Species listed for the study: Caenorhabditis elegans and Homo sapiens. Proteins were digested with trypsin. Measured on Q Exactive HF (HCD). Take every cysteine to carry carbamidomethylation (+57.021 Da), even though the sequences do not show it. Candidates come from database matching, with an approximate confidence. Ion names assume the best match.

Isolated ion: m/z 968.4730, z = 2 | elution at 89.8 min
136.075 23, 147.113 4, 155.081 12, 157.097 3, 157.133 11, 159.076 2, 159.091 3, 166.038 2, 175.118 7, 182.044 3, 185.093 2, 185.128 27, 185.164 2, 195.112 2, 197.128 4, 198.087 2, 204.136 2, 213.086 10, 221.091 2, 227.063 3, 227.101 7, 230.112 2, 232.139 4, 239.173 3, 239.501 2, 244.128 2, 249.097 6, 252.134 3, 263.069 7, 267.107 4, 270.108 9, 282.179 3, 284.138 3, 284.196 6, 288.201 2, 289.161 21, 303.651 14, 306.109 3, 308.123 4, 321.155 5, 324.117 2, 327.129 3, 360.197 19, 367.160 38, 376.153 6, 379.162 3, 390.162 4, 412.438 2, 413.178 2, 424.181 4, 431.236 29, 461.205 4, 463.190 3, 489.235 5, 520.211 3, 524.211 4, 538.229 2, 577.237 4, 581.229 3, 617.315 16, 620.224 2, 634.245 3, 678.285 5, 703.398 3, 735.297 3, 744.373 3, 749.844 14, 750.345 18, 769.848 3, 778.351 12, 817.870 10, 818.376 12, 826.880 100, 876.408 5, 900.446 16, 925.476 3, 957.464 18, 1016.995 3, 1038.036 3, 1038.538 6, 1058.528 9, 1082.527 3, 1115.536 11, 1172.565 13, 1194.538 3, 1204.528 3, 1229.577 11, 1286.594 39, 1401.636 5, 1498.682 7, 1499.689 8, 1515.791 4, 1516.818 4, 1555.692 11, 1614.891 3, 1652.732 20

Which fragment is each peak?
y1 +R (175.118) | y2 +G (232.139) | y3 +G (289.161) | y4 +A (360.197) | y5 +A (431.236) | y6 +W (617.315) | y8 +PW (900.446) | y9 +G (957.464) | y10 +T (1058.528) | y11 +G (1115.536) | y12 +G (1172.565) | y13 +G (1229.577) | y14 +G (1286.594) | y15 +D (1401.636) | y16 +P (1498.682) | y16²⁺ (749.844) | y17 +G (1555.692) | y17²⁺ (778.351) | y18 +P (1652.732) | y18²⁺ (826.880) | y19²⁺ +V (876.408) | b2 +LA (185.128) | b3 +V (284.196) | y17-NH3²⁺ (769.848) | y18-H2O²⁺ (817.870) | y18-NH3²⁺ (818.376) | a2 (157.133) | PG internal (155.081) | GT internal (159.076) | PD-CO internal (185.093) | VP internal (197.128) | PD internal (213.086) | PGP internal (252.134) | GPD internal (270.108) | PW internal (284.138) | GPDG internal (327.129) | PGPD internal (367.160) | PGPDG internal (424.181) | immonium W (159.091) | y16²⁺ 13C (750.345) | y16 13C (1499.689)

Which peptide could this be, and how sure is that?
LAVPGPDGGGGTGPWWAAGGR
Estimated confidence: 0.99

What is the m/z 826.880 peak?
The peak at m/z 826.880 is y18²⁺: the last 18 residues (PGPDGGGGTGPWWAAGGR), charge 2+.

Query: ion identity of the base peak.
The identity of the m/z 826.880 peak is y18²⁺: the last 18 residues (PGPDGGGGTGPWWAAGGR), charge 2+.

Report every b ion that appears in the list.
b2 and b3.

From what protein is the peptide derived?
NAD(+) hydrolase SARM1 (SARM1, Q6SZW1, Homo sapiens), residues 28 to 48.